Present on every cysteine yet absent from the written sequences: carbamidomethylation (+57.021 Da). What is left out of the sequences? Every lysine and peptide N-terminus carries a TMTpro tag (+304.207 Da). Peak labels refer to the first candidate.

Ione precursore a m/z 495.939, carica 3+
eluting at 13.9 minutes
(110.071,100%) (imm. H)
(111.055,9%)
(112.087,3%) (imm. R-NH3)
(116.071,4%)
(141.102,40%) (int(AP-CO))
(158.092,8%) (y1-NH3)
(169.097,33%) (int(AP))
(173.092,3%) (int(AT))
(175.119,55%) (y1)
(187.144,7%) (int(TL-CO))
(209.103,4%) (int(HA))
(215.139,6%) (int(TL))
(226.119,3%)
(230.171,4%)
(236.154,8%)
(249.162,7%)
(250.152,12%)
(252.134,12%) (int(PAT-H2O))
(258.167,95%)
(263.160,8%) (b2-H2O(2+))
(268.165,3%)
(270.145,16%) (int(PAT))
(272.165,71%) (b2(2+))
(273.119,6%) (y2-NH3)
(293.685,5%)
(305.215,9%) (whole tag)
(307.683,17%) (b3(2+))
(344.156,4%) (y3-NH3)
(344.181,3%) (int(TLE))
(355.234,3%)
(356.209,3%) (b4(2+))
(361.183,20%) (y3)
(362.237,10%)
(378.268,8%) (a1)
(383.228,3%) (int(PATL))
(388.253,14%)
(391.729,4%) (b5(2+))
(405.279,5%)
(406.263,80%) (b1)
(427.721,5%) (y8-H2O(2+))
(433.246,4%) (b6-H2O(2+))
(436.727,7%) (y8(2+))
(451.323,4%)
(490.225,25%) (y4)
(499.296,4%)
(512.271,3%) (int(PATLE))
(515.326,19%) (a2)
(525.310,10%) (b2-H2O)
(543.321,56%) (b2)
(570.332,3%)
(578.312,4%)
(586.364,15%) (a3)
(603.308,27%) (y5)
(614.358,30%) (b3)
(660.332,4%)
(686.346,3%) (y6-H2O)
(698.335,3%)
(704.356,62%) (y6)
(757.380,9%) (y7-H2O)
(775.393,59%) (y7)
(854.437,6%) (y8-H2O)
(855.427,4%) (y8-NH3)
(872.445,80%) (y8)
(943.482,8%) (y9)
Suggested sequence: THAPATLEADR
Confidence in the match: firm, 99%
Other possibilities: none
Elemental formula: C57[13C]7H105N17[15N]2O21
Matched intensity: 83%
Backbone bonds with an ion: 9 of 10
Species: Homo sapiens
Cleavage: one end was not made by the enzyme
Residues whose order the peaks leave open: A9-D10

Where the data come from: The analysed material came from Homo sapiens. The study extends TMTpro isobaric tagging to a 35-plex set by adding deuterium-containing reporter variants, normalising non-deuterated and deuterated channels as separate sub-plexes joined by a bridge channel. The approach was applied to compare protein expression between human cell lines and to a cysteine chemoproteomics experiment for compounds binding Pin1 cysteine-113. The digestion used trypsin. Fragmentation method: HCD.